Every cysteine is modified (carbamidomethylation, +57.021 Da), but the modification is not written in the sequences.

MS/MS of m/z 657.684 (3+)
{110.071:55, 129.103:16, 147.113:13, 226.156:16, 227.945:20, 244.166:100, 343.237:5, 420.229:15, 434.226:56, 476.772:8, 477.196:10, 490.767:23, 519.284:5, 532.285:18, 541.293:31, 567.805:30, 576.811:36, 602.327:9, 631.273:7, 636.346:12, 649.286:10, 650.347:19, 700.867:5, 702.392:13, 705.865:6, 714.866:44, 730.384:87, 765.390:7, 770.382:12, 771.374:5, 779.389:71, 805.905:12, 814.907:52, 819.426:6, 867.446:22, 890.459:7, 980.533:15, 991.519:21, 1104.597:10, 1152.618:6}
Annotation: 110.071 = immonium H, 129.103 = y_1-H2O, 147.113 = y_1, 226.156 = y_2-H2O, 244.166 = y_2, 343.237 = y_3, 434.226 = b_8^2, 477.196 = internal AFEE, 490.767 = b_9^2, 532.285 = b_10-H2O^2, 541.293 = b_10^2, 567.805 = b_11-H2O^2, 576.811 = b_11^2, 602.327 = b_6, 650.347 = b_12^2, 702.392 = a_7, 705.865 = b_13-H2O^2, 714.866 = b_13^2, 730.384 = b_7, 770.382 = b_14-H2O^2, 779.389 = b_14^2, 805.905 = b_15-H2O^2, 814.907 = b_15^2, 819.426 = y_7, 867.446 = b_8, 890.459 = y_8, 980.533 = b_9, 991.519 = y_9, 1104.597 = y_10, 1152.618 = b_11
Sequence: RISASSQHLTAFEEAVPK
Probability correct: 99%
Other possibilities: none in contention
Mods: none
Formula: C86H139N25O28
Calculated monoisotopic mass: 1970.0221 Da
Cleavages seen: 12 of 17
Observed mass: 1970.030 Da
Order taken from the database: R1-S6

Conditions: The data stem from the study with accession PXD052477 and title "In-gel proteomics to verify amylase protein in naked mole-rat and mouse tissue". Organisms in this study: Mus musculus and Heterocephalus glaber. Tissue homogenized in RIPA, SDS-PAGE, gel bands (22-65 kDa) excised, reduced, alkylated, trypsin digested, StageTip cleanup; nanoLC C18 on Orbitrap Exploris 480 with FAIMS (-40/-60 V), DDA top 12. Recorded for this sample: extract: in-gel tryptic digest. The peptides come from proteins digested with trypsin. Instrument: Orbitrap Exploris 480; fragmentation: HCD.